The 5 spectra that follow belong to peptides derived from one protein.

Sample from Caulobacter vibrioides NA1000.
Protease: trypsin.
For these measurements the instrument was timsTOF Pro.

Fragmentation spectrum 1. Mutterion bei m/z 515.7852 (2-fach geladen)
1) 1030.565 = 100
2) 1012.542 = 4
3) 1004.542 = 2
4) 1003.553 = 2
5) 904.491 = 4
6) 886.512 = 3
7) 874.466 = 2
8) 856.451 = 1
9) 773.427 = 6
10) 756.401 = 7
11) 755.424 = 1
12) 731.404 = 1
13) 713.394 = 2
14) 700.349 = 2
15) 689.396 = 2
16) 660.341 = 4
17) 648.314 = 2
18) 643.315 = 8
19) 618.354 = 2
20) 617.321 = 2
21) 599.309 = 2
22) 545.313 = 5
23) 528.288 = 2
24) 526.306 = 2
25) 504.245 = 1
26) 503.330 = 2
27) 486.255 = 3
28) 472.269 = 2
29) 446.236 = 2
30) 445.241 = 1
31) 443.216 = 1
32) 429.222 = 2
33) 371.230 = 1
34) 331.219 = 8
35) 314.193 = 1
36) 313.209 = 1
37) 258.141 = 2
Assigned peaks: 331.219: y2 +RR; 545.313: y4 +VD; 660.341: y5 +D; 773.427: y6 +L; 886.512: y7 +I; 472.269: y8++ +G; 258.141: b3 +SGI; 371.230: b4 +L; 486.255: b5 +D; 700.349: b7 +VD; 856.451: b8 +R; 313.209: y2-H2O; 314.193: y2-NH3; 429.222: y3-NH3; 528.288: y4-NH3; 643.315: y5-NH3; 755.424: y6-H2O; 756.401: y6-NH3; 1030.565: precursor; 443.216: int LDVD
Assignment: SGILDVDRR (almost certain)

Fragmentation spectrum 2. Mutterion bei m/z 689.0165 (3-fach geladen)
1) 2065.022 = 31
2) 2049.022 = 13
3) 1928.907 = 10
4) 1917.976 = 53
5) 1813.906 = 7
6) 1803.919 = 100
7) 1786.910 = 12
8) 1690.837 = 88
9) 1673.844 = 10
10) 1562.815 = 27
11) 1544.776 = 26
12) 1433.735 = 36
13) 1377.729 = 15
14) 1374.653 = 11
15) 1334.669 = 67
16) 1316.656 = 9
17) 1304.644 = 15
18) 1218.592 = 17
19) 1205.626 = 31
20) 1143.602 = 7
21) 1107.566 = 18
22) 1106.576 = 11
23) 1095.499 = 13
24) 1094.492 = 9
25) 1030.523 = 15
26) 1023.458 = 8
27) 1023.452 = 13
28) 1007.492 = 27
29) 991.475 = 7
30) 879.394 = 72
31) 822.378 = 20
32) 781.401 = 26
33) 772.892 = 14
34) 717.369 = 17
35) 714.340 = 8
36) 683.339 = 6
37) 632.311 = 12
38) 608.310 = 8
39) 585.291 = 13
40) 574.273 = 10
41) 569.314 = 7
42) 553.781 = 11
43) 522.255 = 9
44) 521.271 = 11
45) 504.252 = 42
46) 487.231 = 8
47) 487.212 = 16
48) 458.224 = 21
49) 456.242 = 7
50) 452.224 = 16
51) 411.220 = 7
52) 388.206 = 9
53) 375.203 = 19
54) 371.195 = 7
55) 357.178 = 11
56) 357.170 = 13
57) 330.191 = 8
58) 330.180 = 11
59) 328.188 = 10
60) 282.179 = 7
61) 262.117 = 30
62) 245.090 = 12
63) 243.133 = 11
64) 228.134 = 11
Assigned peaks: 452.224: y4; 822.378: y8; 879.394: y9 +G; 1007.492: y10 +K; 553.781: y11++ +V; 1205.626: y12 +V; 1334.669: y13 +E; 1433.735: y14 +V; 717.369: y14++; 781.401: y15++ +Q; 1690.837: y16 +E; 1803.919: y17 +L; 1917.976: y18 +N; 262.117: b2 +FN; 375.203: b3 +L; 632.311: b5 +EQ; 1316.656: y13-H2O; 1544.776: y15-NH3; 772.892: y15-NH3++; 1786.910: y17-NH3; 245.090: b2-NH3; 487.212: b4-NH3; 714.340: b6-NH3; 683.339: precursor-NH3+++; 2065.022: precursor; 228.134: int NL; 243.133: int LE; 328.188: int VEV; 357.178: int NLE; 371.195: int LEQ; 456.242: int QVEV
Assignment: FNLEQVEVVKGPDSAYGGR (almost certain)

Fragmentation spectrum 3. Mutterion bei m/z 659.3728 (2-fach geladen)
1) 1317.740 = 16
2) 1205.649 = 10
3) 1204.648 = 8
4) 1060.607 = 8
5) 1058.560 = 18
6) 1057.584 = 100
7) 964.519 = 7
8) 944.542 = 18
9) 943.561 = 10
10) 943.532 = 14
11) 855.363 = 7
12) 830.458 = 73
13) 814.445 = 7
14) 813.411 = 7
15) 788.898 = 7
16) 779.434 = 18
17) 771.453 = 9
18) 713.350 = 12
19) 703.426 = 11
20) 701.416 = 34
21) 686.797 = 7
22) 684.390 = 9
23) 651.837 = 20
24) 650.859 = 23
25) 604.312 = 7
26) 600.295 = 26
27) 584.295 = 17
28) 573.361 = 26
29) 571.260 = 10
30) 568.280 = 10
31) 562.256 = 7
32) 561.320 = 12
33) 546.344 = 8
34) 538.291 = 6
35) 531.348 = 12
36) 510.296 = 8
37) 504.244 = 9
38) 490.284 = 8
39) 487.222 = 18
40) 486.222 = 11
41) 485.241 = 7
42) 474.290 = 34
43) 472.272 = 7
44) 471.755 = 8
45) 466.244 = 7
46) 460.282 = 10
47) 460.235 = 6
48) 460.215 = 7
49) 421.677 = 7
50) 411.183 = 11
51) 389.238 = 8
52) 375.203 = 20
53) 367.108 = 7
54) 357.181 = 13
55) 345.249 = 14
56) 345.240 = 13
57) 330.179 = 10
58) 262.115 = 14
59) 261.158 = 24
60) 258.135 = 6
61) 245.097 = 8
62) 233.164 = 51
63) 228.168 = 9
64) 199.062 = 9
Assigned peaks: 345.249: y3 +VVK; 474.290: y4 +E; 573.361: y5 +V; 701.416: y6 +Q; 830.458: y7 +E; 943.532: y8 +L; 472.272: y8++; 1057.584: y9 +N; 1204.648: y10 +F; 261.158: b2 +IF; 375.203: b3 +N; 228.168: y2-H2O; 684.390: y6-NH3; 600.295: b5-NH3; 233.164: a2; 650.859: precursor-NH3++; 1317.740: precursor; 262.115: int FN; 504.244: int FNLE; 1205.649: y10 iso1
Assignment: IFNLEQVEVVK (almost certain)

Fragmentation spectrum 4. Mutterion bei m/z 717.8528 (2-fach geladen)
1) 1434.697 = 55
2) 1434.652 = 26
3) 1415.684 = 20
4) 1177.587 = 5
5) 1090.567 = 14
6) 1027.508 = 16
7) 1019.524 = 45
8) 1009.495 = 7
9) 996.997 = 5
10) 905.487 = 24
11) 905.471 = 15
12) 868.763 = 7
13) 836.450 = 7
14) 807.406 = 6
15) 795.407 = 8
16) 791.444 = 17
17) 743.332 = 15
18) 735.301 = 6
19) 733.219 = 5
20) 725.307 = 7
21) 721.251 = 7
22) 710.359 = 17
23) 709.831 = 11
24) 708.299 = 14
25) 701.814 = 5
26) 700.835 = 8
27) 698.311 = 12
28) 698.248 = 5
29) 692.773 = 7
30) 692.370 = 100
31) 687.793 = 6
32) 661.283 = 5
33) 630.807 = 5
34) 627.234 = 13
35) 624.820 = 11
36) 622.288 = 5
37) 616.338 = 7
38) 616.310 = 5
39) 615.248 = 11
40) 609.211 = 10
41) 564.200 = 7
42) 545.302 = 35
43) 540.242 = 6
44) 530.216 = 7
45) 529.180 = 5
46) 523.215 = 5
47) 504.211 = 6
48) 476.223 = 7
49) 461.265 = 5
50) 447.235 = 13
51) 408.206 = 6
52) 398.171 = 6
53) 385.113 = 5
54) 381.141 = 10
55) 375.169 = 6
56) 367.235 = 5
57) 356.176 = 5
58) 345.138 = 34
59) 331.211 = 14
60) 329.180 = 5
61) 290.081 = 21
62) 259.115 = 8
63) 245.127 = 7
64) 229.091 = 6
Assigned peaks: 331.211: y3 +GVR; 545.302: y5 +VD; 692.370: y6 +F; 791.444: y7 +V; 905.487: y8 +N; 1019.524: y9 +N; 1090.567: y10 +A; 1177.587: y11 +S; 624.820: y12++ +A; 345.138: b4; 530.216: b6 +AN; 743.332: b8 +NV; 616.310: y12-NH3++; 398.171: b5-H2O; 627.234: b7-NH3; 725.307: b8-H2O; 1434.697: precursor; 229.091: int NN
Assignment: GQ(+0.98)ASANNVFVDGVR (almost certain)

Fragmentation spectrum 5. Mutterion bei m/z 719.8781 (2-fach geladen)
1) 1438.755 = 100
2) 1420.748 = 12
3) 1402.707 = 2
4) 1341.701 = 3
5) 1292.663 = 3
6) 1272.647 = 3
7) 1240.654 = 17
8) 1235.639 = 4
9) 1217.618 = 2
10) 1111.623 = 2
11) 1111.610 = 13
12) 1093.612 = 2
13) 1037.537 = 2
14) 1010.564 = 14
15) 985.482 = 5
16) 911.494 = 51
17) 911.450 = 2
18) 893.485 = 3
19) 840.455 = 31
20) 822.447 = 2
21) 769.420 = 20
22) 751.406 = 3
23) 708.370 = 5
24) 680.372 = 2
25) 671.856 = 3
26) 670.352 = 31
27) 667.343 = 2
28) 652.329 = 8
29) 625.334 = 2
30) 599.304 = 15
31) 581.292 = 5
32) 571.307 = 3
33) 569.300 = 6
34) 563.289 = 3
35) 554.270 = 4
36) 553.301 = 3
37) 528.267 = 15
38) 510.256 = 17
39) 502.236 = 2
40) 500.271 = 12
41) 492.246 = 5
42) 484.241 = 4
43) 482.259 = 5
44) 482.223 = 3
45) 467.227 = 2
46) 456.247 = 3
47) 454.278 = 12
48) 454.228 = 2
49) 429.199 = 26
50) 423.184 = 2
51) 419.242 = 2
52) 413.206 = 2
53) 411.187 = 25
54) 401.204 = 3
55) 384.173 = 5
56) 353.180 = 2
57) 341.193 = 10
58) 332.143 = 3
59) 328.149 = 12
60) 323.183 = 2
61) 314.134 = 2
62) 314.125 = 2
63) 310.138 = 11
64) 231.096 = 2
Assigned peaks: 341.193: y3 +HGK; 454.278: y4 +L; 569.300: y5 +D; 840.455: y8 +AVT; 911.494: y9 +A; 456.247: y9++; 1010.564: y10 +V; 1111.610: y11 +T; 1240.654: y12 +E; 1341.701: y13 +T; 328.149: b3 +PTE; 429.199: b4 +T; 528.267: b5 +V; 599.304: b6 +A; 985.482: b10; 1235.639: b12 +LH; 1292.663: b13 +G; 323.183: y3-H2O; 822.447: y8-H2O; 893.485: y9-H2O; 1093.612: y11-H2O; 310.138: b3-H2O; 411.187: b4-H2O; 510.256: b5-H2O; 581.292: b6-H2O; 652.329: b7-H2O; 751.406: b8-H2O; 1217.618: b12-H2O; 401.204: a4; 500.271: a5; 571.307: a6; 1438.755: precursor; 231.096: int TE; 314.134: int TET-H2O; 332.143: int TET; 467.227: int TDLH
Assignment: PTETVAAVTDLHGK (almost certain)

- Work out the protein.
  TonB-dependent receptor (CCNA_00028, A0A0H3C5S7).

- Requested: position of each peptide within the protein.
  GQASANNVFVDGVR (129-142), IFNLEQVEVVK (151-161), FNLEQVEVVKGPDSAYGGR (152-170), SGILDVDRR (286-294), PTETVAAVTDLHGK (369-382).

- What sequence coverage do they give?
  57 of 773 residues; coverage 7%.